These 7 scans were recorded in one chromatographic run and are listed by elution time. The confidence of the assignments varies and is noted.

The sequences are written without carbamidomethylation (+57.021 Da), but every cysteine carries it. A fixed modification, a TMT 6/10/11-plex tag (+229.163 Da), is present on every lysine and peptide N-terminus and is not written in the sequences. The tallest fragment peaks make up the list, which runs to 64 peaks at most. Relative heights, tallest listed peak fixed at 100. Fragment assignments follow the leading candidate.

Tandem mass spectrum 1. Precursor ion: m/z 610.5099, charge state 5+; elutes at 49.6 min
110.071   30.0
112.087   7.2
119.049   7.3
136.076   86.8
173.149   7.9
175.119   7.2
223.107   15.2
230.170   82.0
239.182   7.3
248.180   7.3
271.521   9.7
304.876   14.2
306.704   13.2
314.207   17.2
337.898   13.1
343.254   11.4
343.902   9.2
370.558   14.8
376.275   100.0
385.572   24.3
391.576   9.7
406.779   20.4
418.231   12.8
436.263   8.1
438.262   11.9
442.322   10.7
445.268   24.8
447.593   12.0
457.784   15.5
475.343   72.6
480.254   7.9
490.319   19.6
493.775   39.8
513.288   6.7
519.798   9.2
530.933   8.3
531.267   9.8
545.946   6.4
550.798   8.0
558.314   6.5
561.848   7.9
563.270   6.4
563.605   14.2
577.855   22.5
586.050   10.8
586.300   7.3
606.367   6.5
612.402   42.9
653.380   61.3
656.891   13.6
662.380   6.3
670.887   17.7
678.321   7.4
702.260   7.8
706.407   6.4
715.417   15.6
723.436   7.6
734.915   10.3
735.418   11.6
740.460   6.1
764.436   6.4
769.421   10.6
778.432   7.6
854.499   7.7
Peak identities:
376.275	y1+ +K
475.343	y2+ +V
612.402	y3+ +H
306.704	y3++
740.460	y4+ +Q
854.499	y5+ +N
519.798	b4++
418.231	b6+++ +VN[+0.9840]
480.254	b8+++ +GE
723.436	y4-NH3+
406.779	b3-H3PO4++
577.855	b6-H3PO4++
606.367	b7-H3PO4++
670.887	b8-H3PO4++
706.407	b9-H3PO4++
734.915	b10-H3PO4++
778.432	b11-H3PO4++
110.071	immonium H
112.087	immonium R-NH3
136.076	immonium Y
230.170	tag ion
735.418	b10-H3PO4++ isotope
Sequence: RKS[+79.9663]QVN[+0.9840]GEAGSYEM[+15.9949]TNQHVK isolated at M+1 [90%]

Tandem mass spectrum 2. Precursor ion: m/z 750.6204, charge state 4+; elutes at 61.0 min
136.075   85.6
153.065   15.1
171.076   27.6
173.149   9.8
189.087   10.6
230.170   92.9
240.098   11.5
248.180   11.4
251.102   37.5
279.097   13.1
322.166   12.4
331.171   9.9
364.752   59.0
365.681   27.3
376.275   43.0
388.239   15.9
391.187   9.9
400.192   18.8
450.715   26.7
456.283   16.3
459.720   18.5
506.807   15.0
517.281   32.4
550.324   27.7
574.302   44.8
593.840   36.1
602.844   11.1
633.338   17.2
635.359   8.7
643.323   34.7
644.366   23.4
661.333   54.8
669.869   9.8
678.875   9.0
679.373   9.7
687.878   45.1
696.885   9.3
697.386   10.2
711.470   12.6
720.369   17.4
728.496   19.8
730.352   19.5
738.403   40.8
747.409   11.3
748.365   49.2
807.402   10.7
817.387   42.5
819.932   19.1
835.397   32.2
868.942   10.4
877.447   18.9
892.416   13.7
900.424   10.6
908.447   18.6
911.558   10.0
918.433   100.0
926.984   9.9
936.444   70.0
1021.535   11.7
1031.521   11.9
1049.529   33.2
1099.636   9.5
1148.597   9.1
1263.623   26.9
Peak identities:
376.275	y1+ +K
728.496	y4+ +PVR
364.752	y4++
388.239	b2+ +GT
517.281	b3+ +E
574.302	b4+ +G
661.333	b5+ +S
748.365	b6+ +S
835.397	b7+ +S
936.444	b8+ +T
1049.529	b9+ +L
1148.597	b10+ +V
1263.623	b11+ +D
711.470	y4-NH3+
911.558	y7-H3PO4+
456.283	y7-H3PO4++
506.807	y8-H3PO4++
1099.636	y9-H3PO4+
550.324	y9-H3PO4++
593.840	y10-H3PO4++
644.366	y11-H3PO4++
687.878	y12-H3PO4++
738.403	y13-H3PO4++
819.932	y14-H3PO4++
877.447	y15-H3PO4++
926.984	y16-H3PO4++
643.323	b5-H2O+
730.352	b6-H2O+
817.387	b7-H2O+
918.433	b8-H2O+
1031.521	b9-H2O+
633.338	a5+
720.369	a6+
807.402	a7+
908.447	a8+
1021.535	a9+
171.076	int(ST-H2O)
189.087	int(ST)
251.102	int(DY-CO)
279.097	int(DY)
136.075	immonium Y
230.170	tag ion
Sequence: GTEGSSSTLVDYTSTSSTGGS[+79.9663]PVRK [98%]

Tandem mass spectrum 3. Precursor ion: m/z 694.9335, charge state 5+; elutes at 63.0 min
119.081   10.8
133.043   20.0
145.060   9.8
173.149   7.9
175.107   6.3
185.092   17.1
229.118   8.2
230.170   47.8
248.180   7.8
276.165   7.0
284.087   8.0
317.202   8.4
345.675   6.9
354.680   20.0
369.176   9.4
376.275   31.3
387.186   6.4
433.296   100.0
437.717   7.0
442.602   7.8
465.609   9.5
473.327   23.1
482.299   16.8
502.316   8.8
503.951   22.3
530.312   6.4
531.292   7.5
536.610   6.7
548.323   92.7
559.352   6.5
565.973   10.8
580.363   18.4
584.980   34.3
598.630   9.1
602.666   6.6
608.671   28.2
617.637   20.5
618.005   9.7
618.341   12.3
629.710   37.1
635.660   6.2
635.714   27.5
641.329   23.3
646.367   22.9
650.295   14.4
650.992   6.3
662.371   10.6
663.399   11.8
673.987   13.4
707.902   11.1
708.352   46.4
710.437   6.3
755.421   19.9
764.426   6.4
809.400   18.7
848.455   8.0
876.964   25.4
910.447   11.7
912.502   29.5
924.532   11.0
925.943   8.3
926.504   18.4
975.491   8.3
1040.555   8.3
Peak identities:
376.275	y1+ +K
433.296	y2+ +G
548.323	y3+ +N[+0.9840]
708.352	y4+ +C
354.680	y4++
809.400	y5+ +T
910.447	y6+ +T
502.316	b5++
580.363	b6++ +R
650.295	b13+++
530.312	y3-H2O+
531.292	y3-NH3+
663.399	b8-H3PO4++
975.491	b14-H3PO4++
133.043	immonium C(cam)
230.170	tag ion
Sequence: KLSSERPS[+79.9663]S[+79.9663]DGEGVVENGITTCN[+0.9840]GK isolated at M+1 [85%]

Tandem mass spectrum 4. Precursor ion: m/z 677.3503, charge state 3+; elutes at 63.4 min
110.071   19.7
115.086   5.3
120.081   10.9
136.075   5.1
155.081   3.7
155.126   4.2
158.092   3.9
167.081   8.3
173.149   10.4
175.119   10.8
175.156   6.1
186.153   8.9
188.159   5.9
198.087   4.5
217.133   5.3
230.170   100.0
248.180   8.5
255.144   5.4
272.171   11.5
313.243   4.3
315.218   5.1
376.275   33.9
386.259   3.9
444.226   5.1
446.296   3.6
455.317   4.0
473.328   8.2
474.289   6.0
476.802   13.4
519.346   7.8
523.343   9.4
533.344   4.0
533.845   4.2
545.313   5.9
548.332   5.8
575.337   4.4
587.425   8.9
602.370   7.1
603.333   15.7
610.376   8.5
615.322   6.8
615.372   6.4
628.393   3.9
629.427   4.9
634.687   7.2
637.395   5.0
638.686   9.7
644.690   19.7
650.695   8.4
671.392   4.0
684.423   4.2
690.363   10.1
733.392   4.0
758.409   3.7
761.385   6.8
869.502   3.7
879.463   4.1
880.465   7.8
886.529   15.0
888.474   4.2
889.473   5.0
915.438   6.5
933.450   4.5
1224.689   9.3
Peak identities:
175.119	y1+ +R
272.171	y2+ +P
629.427	y3+ +K
315.218	y3++
886.529	y6+ +GAE
474.289	b2+ +PF
603.333	b3+ +E
690.363	b4+ +S
158.092	y1-NH3+
255.144	y2-NH3+
869.502	y6-NH3+
933.450	b7-H3PO4+
446.296	a2+
575.337	a3+
644.690	prec-H3PO4+++
120.081	immonium F
230.170	tag ion
Sequence: PFESS[+79.9663]SSIGAEKPR [35%]; or PFESSS[+79.9663]SIGAEKPR [35%]; or PFESSSS[+79.9663]IGAEKPR [25%]

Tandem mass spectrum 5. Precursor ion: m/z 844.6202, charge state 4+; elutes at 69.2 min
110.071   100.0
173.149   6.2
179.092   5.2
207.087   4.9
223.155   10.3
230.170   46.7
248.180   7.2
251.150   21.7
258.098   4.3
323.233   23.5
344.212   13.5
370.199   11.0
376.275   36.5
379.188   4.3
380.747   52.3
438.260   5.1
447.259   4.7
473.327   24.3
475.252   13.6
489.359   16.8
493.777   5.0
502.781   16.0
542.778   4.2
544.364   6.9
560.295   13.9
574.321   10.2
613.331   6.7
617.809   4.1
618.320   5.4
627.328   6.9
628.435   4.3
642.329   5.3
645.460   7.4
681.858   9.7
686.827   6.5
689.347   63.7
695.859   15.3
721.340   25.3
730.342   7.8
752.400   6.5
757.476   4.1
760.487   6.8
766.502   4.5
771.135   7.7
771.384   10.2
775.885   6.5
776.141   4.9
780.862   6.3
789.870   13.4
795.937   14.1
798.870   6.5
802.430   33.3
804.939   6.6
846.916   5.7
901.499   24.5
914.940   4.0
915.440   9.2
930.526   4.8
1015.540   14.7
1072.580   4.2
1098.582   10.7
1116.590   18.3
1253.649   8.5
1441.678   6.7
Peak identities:
376.275	y1+ +K
489.359	y2+ +L
645.460	y3+ +R
323.233	y3++
760.487	y4+ +D
380.747	y4++
438.260	y5++ +D
502.781	y6++ +E
560.295	y7++ +D
617.809	y8++ +D
344.212	b1+ +N
475.252	b2+ +M
574.321	b3+ +V
689.347	b4+ +D
802.430	b5+ +L
901.499	b6+ +V
1015.540	b7+ +N
1116.590	b8+ +T
1253.649	b9+ +H
627.328	b9++
695.859	b10++ +H
752.400	b11++ +L
628.435	y3-NH3+
493.777	y6-H2O++
1098.582	b8-H2O+
618.320	b9-H2O++
447.259	a2+
223.155	int(HL-CO)
251.150	int(HL)
110.071	immonium H
230.170	tag ion
Sequence: NMVDLVNTHHLHS[+79.9663]S[+79.9663]S[+79.9663]DDEDDRLK [95%]

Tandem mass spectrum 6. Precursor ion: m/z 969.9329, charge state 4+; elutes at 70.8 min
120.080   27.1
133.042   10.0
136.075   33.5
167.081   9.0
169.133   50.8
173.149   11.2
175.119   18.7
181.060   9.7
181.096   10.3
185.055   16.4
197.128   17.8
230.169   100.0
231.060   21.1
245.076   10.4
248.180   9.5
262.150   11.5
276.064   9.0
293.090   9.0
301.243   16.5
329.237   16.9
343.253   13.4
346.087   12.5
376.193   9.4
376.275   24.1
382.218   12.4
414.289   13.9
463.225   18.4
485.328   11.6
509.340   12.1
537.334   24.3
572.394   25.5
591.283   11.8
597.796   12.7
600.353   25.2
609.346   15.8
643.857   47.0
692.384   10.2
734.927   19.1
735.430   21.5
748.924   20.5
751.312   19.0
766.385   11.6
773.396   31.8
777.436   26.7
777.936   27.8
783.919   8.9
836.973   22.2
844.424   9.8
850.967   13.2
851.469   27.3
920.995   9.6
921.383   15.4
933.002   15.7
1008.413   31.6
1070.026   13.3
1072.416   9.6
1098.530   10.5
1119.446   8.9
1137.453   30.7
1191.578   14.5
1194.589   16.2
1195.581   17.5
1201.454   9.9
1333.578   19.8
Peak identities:
175.119	y1+ +R
262.150	y2+ +S
376.193	y3+ +N
463.225	y4+ +S
591.283	y5+ +Q
751.312	y6+ +C
1072.416	y9+ +SSM[+15.9949]
1201.454	y10+ +E
329.237	b1+ +V
773.396	b5+
609.346	b7++ +SK
921.383	y8-CH4SO+
1008.413	y9-CH4SO+
1137.453	y10-CH4SO+
1333.578	y12-CH4SO+
643.857	b8-H3PO4++
692.384	b9-H3PO4++
748.924	b10-H3PO4++
777.436	b11-H3PO4++
850.967	b12-H3PO4++
1070.026	b15-H3PO4++
301.243	a1+
120.080	immonium F
133.042	immonium C(cam)
136.075	immonium Y
230.169	tag ion
777.936	b11-H3PO4++ isotope
851.469	b12-H3PO4++ isotope
Sequence: VSNQDSKS[+79.9663]PLGFYCDQNPVESSM[+15.9949]CQSNSR isolated at M+1 [95%]

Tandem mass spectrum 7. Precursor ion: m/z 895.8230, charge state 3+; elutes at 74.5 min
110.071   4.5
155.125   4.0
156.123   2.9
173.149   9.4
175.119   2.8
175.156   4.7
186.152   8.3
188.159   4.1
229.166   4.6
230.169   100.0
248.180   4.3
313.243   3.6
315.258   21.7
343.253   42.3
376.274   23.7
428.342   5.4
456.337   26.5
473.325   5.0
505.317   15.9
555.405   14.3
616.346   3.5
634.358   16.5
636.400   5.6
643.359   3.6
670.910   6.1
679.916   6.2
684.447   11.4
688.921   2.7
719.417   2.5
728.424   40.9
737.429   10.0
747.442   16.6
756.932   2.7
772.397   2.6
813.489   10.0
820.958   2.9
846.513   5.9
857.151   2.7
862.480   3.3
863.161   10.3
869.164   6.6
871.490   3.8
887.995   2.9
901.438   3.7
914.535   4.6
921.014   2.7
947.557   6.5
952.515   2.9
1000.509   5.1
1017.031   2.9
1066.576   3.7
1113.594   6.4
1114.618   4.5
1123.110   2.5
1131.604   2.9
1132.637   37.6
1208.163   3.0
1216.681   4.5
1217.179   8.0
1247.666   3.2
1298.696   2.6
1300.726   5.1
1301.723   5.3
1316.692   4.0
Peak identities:
376.274	y1+ +K
505.317	y2+ +E
634.358	y3+ +E
747.442	y4+ +I
846.513	y5+ +V
947.557	y6+ +T
1132.637	y8+ +GQ
1247.666	y9+ +N[+0.9840]
343.253	b1+ +I
456.337	b2+ +I
555.405	b3+ +V
684.447	b4+ +E
813.489	b5+ +E
914.535	b6+ +T
636.400	b7++ +K
616.346	y3-H2O+
1114.618	y8-H2O+
1316.692	y10-H3PO4+
887.995	y12-H3PO4++
952.515	y13-H3PO4++
1017.031	y14-H3PO4++
1066.576	y15-H3PO4++
1123.110	y16-H3PO4++
670.910	b8-H3PO4++
728.424	b9-H3PO4++
756.932	b10-H3PO4++
820.958	b11-H3PO4++
871.490	b12-H3PO4++
921.014	b13-H3PO4++
315.258	a1+
428.342	a2+
863.161	prec-H3PO4+++
230.169	tag ion
Sequence: IIVEETKS[+79.9663]N[+0.9840]GQTVIEEK [90%]

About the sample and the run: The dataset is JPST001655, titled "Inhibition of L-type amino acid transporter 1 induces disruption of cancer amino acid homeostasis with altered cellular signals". Species sampled: Homo sapiens. Conditions of this sample: material: biliary tract cancer cells; strain: KKU-100; time: 15 min; extract: Fe(III)-IMAC phosphopeptide enrichment. Digestion of the proteins employed trypsin. Spectrometer: Q Exactive.